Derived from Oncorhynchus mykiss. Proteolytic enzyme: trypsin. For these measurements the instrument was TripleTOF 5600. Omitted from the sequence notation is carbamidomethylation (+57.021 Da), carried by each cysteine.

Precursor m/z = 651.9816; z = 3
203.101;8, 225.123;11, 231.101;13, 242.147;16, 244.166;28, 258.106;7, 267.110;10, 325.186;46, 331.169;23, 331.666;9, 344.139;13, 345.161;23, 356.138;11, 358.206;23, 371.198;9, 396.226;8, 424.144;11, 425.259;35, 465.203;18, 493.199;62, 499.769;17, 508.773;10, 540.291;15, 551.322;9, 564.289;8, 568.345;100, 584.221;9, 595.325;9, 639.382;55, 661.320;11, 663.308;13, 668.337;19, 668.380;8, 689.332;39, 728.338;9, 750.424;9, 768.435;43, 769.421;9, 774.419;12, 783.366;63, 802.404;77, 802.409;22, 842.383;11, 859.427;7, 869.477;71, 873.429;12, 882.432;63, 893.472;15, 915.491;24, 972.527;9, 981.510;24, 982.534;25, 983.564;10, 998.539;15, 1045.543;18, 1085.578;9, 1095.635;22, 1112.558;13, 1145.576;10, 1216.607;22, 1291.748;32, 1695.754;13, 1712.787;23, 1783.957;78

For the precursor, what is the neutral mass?
Evaluating 3 × (m/z − 1.00728) gives 1952.923 Da.

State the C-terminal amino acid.
Arginine, i.e. R.

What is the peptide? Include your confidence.
LQQELDDMVVDQDHLR
Confidence in the match: 0.99

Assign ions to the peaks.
[(225.123, "b2-NH3"), (242.147, "b2"), (425.259, "y3"), (540.291, "y4"), (668.337, "y5"), (728.338, "y12^2"), (783.366, "y6"), (842.383, "b7"), (882.432, "y7"), (981.510, "y8"), (1112.558, "y9"), (1695.754, "y14-NH3"), (1712.787, "y14")]

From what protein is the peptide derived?
Myosin-9 (LOC110486511, A0A8C7RA30), residues 1436 to 1451; it is shared, with other genes numbering 3.

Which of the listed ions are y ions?
y3, y4, y5, y6, y7, y8, y9, y12 and y14.

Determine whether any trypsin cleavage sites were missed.
None were missed.

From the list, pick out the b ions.
b2 and b7.